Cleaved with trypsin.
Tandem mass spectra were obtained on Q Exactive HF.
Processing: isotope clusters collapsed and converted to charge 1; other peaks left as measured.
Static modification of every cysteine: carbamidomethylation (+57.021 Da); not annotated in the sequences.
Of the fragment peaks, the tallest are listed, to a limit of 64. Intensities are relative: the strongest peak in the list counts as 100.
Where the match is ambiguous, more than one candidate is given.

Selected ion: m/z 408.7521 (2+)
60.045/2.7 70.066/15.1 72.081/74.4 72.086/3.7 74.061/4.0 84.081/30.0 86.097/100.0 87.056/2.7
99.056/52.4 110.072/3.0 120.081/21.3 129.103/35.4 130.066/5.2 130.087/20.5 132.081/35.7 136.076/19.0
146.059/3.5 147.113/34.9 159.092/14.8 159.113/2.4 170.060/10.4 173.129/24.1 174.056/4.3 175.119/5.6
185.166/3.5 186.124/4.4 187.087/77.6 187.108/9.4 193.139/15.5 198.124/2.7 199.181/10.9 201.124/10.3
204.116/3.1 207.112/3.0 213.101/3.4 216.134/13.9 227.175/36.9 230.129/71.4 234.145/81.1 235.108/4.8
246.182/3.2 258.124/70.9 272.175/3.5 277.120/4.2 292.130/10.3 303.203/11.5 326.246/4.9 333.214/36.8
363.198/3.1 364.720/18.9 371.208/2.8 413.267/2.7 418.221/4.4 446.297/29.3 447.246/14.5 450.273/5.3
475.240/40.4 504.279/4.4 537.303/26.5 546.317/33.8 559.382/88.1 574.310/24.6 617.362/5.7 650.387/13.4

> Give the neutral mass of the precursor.
Multiplying (m/z − 1.00728) by 2 gives a neutral mass of 815.490 Da.

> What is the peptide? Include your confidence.
AWLLVSK 98%

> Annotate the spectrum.
imm L/I 86.097; y5 559.382; y2 234.145; imm V 72.081; a2 230.129; b2 258.124; LL internal 227.175; y3 333.214; y1-H2O 129.103; y1 147.113; imm K-NH3 84.081; y4 446.297; y1-NH3 130.087; y6-NH3++ 364.720; imm W 159.092; y2-H2O 216.134; LL-CO internal 199.181; VS internal 187.108; LLV internal 326.246; b3 371.208; imm S 60.045; VS-CO internal 159.113

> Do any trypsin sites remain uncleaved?
No missed cleavages.

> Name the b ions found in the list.
b2 and b3.

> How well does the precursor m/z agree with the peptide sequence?
The calculated value is m/z 408.7525, and the resulting error is -1.1 ppm.